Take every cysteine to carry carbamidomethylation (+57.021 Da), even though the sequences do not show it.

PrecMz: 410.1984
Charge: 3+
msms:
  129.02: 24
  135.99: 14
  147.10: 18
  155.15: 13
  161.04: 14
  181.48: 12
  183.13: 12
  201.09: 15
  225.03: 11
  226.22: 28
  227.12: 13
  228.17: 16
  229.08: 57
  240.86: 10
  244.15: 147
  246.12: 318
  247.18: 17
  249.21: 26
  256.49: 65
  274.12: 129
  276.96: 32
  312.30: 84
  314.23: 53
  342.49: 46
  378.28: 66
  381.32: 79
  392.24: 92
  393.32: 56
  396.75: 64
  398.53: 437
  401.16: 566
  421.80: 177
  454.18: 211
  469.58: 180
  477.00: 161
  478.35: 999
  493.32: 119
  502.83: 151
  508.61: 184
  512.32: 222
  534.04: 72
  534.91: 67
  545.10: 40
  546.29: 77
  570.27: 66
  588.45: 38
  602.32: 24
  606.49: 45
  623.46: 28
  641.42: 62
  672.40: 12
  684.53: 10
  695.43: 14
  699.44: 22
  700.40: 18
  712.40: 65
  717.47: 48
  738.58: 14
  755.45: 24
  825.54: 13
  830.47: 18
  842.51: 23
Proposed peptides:
* CILSNEMHPK | 0.99
Formula: C51H85N15O16S2; Theoretical neutral mass: 1227.5740 Da; Share of listed intensity explained: 49%; Bonds covered: 7 of 9
Annotated peaks: y2 = 244.15, y3 = 381.32, y4 = 512.32, y5 = 641.42, y6 = 755.45, y6(2+) = 378.28, y7 = 842.51, y7(2+) = 421.80, y8(2+) = 478.35, b2 = 274.12, b5 = 588.45, b6 = 717.47, b8(2+) = 493.32, y2-18 = 226.22, y5-18(2+) = 312.30, b5-18 = 570.27, a2 = 246.12, y8-18(2+) or y8-17(2+) = 469.58

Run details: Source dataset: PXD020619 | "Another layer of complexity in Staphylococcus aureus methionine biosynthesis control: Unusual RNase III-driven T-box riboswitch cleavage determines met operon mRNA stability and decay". Sample: Staphylococcus aureus subsp. aureus str. Newman. Sample conditions: strain: Newman; material: cells; medium: chemically defined medium without methionine; treatment: methionine addition after methionine deprivation; dose: 10 mM methionine. Digested with trypsin. Fragment tolerance: 0.5 m/z.